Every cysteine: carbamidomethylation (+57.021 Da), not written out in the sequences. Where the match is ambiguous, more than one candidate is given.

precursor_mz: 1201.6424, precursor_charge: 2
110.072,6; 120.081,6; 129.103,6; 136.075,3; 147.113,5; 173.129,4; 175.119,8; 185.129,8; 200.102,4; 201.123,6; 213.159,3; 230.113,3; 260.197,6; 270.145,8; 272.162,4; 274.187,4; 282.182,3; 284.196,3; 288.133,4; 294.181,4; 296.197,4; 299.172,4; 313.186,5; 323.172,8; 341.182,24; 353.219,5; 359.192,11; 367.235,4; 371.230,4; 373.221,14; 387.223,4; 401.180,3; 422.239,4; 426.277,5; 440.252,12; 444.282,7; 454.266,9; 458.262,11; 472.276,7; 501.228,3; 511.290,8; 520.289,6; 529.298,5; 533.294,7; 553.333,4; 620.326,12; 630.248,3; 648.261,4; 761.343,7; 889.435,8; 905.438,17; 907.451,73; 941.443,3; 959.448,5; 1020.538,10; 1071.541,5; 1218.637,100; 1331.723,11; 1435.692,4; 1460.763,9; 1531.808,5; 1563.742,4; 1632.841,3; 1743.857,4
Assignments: {"y1 +K": 147.113, "y2 +L": 260.197, "y5 +GSE": 533.294, "y6 +S": 620.326, "y8 +PW(kyn)": 907.451, "y9 +L": 1020.538, "y11 +PT": 1218.637, "y12 +I": 1331.723, "y13 +E": 1460.763, "y14 +A": 1531.808, "y15 +T": 1632.841, "b2 +IA": 185.129, "b3 +S": 272.162, "b4 +S": 359.192, "b5 +I": 472.276, "y1-H2O": 129.103, "y3-H2O": 371.230, "y4-H2O": 458.262, "y8-H2O": 889.435, "b4-H2O": 341.182, "b5-H2O": 454.266, "b6-H2O": 553.333, "a5": 444.282, "int SI-CO": 173.129, "int AQ": 200.102, "int SI": 201.123, "int IV": 213.159, "int QT": 230.113, "int IVA": 284.196, "int PW(kyn)": 288.133, "int VAQ": 299.172, "int SSIV": 387.223, "int PW(kyn)SGSE": 648.261}
Hits:
1) IASSIVAQTAEIPTLPW(kyn)SGSELK (90%)
Theoretical neutral mass: 2401.2741 Da
Mass error: -1.6 ppm
Matched intensity: 68%
Bonds covered: 15 of 22

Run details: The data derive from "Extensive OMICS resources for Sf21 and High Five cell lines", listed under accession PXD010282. Species in the dataset: Spodoptera frugiperda and Trichoplusia ni. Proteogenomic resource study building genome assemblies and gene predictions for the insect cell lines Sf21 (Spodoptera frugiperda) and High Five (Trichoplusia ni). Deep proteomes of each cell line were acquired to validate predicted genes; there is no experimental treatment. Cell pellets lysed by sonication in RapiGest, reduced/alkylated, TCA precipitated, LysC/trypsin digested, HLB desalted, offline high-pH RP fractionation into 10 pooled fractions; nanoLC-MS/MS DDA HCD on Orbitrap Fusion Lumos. Conditions of this sample: strain: Sf21; material: cells; extract: tryptic peptides, high pH reversed-phase prefractionated; method: MaxQuant Andromeda peak list, HCD FTMS. enzyme=trypsin. The software merged each recognised isotope cluster into one peak at charge 1.